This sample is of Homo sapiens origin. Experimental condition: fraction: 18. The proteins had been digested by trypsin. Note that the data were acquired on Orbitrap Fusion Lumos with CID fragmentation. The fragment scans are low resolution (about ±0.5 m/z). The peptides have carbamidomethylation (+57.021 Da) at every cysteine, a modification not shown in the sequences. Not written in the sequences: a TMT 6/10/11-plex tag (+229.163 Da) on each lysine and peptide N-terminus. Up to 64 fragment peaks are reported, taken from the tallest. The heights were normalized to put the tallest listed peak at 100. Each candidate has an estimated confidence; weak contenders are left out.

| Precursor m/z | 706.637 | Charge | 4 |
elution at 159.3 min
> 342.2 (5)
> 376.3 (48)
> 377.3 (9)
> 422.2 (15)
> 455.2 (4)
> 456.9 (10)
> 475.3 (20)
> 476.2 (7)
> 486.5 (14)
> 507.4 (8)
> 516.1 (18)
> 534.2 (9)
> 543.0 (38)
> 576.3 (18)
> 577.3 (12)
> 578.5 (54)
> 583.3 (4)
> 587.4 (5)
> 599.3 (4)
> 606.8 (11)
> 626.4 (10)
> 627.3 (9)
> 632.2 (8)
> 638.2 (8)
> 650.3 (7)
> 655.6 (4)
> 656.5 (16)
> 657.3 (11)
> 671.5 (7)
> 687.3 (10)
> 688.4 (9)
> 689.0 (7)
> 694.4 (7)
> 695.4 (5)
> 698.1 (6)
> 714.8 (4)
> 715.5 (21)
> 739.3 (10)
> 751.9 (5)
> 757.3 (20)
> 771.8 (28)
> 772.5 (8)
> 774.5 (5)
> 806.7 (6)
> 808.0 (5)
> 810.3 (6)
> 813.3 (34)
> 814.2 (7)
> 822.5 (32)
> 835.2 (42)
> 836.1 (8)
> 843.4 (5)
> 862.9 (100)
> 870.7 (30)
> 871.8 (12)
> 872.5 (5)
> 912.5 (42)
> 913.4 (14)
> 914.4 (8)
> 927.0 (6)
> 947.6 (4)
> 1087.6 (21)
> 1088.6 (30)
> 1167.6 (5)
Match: GGGEELAQLAGVPFLGSVPLDPALMR
Confidence: 90%
PTMs: only the fixed ones
Calculated monoisotopic mass: 2822.5203 Da
Protein match: Cytosolic Fe-S cluster assembly factor NUBP2 (NUBP2, Q9Y5Y2)
Position in protein: 209-234
Species: Homo sapiens
Neutral mass: 2822.519 Da
Fragment matches:
456.9  y8++
486.5  b8++
543.0  b9++
578.5  y11++ or b10++
587.4  y5
656.5  b12++
757.3  y14++
772.5  b6
806.7  y15++
835.2  y16++ or b15++
843.4  b7
870.7  y17++
912.5  y8
913.4  y8 isotope
927.0  y18++
947.6  b18-H2O++
1167.6  b22++